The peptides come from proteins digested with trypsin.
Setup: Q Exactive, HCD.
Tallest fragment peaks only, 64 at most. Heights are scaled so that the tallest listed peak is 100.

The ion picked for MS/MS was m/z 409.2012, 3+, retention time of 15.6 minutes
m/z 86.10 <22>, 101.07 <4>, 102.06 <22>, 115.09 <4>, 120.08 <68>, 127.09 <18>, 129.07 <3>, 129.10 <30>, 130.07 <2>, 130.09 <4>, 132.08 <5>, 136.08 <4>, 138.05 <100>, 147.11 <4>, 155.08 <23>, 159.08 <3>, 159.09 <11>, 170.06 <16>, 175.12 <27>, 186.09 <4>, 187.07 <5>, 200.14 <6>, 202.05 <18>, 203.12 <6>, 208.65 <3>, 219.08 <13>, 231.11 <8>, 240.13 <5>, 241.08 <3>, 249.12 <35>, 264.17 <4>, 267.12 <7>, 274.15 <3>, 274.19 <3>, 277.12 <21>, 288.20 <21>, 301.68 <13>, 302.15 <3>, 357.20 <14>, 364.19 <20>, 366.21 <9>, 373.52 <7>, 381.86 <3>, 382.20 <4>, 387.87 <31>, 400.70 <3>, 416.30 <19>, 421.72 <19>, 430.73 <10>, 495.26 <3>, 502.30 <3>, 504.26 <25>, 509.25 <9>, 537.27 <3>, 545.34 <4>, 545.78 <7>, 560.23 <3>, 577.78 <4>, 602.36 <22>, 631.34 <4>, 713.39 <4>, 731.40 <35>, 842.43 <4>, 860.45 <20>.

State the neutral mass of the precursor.
With 1.00728 as the proton mass, (m/z − 1.00728) × 3 = 1224.582 Da.

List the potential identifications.
AM(+15.99)FEEGEKLR (confident)

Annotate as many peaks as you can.
175.12  y1
288.20  y2
416.30  y3
208.65  y3++
545.34  y4
602.36  y5
301.68  y5++
731.40  y6
366.21  y6++
860.45  y7
430.73  y7++
504.26  y8++
577.78  y9++
219.08  b2
200.14  y3-NH3++
264.17  y4-H2O++
713.39  y6-H2O
357.20  y6-H2O++
842.43  y7-H2O
421.72  y7-H2O++
495.26  y8-H2O++
545.78  y9-CH4SO++
155.08  b2-CH4SO
302.15  b3-CH4SO
560.23  b5-CH4SO
387.87  prec-CH4SO+++
159.08  int. EG-CO
187.07  int. EG
249.12  int. FE-CO
277.12  int. FE
86.10  immonium L/I
102.06  immonium E
120.08  immonium F